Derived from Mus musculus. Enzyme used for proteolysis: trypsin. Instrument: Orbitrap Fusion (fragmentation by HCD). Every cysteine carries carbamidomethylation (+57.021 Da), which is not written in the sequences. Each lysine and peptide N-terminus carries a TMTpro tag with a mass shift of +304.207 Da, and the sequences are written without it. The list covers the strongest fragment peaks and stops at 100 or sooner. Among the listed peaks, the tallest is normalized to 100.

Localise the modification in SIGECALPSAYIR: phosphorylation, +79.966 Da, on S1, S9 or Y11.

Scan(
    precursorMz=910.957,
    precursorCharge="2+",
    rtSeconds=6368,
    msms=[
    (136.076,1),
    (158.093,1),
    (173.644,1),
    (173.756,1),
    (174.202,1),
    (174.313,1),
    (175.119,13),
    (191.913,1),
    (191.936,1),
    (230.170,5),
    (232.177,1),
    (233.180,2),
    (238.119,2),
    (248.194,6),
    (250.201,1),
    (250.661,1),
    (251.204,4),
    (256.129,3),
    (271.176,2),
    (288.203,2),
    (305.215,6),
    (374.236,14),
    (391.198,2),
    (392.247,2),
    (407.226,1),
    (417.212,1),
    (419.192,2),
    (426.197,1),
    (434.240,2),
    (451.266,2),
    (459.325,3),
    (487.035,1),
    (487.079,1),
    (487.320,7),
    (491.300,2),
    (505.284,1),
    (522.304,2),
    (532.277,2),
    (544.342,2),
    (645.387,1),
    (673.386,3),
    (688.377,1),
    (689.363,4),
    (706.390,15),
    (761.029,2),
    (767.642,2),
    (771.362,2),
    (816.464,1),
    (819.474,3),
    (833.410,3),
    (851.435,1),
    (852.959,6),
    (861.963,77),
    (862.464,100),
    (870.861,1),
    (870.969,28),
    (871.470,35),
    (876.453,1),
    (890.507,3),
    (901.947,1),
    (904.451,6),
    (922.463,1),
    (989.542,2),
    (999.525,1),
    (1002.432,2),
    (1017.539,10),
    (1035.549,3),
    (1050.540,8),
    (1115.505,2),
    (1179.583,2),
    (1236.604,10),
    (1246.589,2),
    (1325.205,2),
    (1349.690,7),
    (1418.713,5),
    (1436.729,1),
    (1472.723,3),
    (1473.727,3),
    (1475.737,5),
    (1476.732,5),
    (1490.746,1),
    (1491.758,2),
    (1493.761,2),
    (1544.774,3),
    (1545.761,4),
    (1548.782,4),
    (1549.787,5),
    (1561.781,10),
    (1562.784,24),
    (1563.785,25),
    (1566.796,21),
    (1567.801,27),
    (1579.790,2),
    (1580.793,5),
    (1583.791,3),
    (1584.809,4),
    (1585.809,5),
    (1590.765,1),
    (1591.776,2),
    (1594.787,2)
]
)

When tested against y6 at 706.390, y9 at 1050.540 and y11 at 1236.604, the placement at S1 holds and the placement at S9 does not. Looking at y6 at 706.390, y9 at 1050.540 and y11 at 1236.604, the match is with S1, not with Y11. Site assignment: S1 (S[Phospho]IGECALPSAYIR).

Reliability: confident, 99%
Peak assignments:
mz,ion
136.076,imm Y
158.093,y1-NH3
175.119,y1
238.119,int. PSA-H2O
256.129,int. PSA
271.176,y2-NH3
288.203,y2
305.215,intact tag
419.192,int. PSAY
434.240,y3-NH3
451.266,y3
487.320,b2-H3PO4
522.304,y4
532.277,int. PSAYI
544.342,b3-H3PO4
673.386,b4-H3PO4
688.377,y6-H2O
689.363,y6-NH3
706.390,y6
771.362,b4
819.474,y7
833.410,b5-H3PO4
861.963,prec-H3PO4++
862.464,prec-H3PO4++ 13C
890.507,y8
901.947,prec-H2O++
904.451,b6-H3PO4
1002.432,b6
1017.539,b7-H3PO4
1050.540,y9
1115.505,b7
1179.583,y10
1236.604,y11
1349.690,y12